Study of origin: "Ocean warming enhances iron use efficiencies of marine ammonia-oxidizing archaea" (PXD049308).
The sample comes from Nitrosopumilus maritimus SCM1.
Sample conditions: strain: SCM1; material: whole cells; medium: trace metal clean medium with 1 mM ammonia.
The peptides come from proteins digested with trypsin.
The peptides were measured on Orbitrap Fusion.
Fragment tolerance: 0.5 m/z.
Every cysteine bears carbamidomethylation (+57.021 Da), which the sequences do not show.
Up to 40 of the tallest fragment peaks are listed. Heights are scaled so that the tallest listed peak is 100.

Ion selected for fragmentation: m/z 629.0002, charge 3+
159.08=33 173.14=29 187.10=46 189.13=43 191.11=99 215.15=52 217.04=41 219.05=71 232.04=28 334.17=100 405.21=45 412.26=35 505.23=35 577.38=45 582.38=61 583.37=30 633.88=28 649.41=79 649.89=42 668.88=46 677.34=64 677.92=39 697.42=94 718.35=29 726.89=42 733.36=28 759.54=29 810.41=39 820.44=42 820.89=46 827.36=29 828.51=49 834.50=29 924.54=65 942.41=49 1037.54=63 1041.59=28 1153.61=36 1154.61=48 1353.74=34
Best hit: FADVVSLTQNIDGLHQK
Estimated confidence: very strong
Chemical formula: C83H133N23O27 | Theoretical neutral mass: 1883.9741 Da | Error: +2.5 ppm | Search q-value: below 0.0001 | Protein: NAD-dependent protein deacylase (cobB, A9A3X3) | Residues: 91-107 | Precursor neutral mass: 1883.979 Da | Order not fixed by the main ion series: F1-A2, T8-Q9, G13-L14, H15-K17
Fragment annotation: 334.17 is b3+; 191.11 is a2+; 697.42 is y6+; 219.05 is b2+; 924.54 is y8+; 677.34 is y12++; 582.38 is y5+; 577.38 is y10++; 726.89 is y13++; 810.41 is y7+; 1153.61 is y10+; 412.26 is y3+; 1353.74 is y12+; 583.37 is y5+ isotope; 718.35 is y13-NH3++ or y13-H2O++; 633.88 is y11++